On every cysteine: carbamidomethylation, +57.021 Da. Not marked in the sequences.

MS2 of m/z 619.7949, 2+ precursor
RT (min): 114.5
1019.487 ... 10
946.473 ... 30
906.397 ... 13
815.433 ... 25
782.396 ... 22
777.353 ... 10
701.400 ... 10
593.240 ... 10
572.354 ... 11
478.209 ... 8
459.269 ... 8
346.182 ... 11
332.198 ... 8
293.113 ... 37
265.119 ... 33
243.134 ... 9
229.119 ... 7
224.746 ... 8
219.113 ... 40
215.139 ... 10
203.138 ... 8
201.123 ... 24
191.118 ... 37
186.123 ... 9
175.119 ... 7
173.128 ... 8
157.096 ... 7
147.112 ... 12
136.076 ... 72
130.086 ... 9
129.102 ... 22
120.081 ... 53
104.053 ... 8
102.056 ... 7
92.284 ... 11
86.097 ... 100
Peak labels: y(1) +R = 175.119 | y(3) +NG = 346.182 | y(4) +L = 459.269 | y(5) +L = 572.354 | y(6) +E = 701.400 | y(7) +N = 815.433 | y(8) +M = 946.473 | b(2) +YE = 293.113 | a(2) = 265.119 | int. EL-28 = 215.139 | int. EL = 243.134 | immonium L/I = 86.097 | immonium E = 102.056 | immonium M = 104.053 | immonium Y = 136.076
Call: YEMNELLNGR [high, 99%]
Modified residues: none | Monoisotopic mass: 1237.5761 Da | Precursor mass error: -0.7 ppm | Intensity explained: 53% | Cleavages seen: 7 of 9 | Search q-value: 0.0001 | Protein: Chlorophyll a-b binding protein, chloroplastic (THAPSDRAFT_bd1160, B8LE60) | Observed mass: 1237.575 Da | Order taken from the database: Y1-E2, N8-G9

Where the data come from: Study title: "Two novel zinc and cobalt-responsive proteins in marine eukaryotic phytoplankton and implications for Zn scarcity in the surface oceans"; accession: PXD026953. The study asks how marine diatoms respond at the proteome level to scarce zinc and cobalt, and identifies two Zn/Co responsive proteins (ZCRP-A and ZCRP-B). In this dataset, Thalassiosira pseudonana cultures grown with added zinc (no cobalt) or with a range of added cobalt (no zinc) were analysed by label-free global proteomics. Log-phase biomass pooled from duplicate cultures; SDS/HEPES lysis, DTT/iodoacetamide, magnetic bead (SP3-like) cleanup, overnight trypsin digestion; reverse-phase LC-MS/MS on a Q Exactive, technical triplicate injections, spectral counting. Sample details: organism: Thalassiosira pseudonana; strain: CCMP1335; material: whole cells; treatment: zinc added (no cobalt); time: log phase; medium: EDTA-buffered trace metal seawater medium. The sample was digested using trypsin. Spectra were acquired on Q Exactive.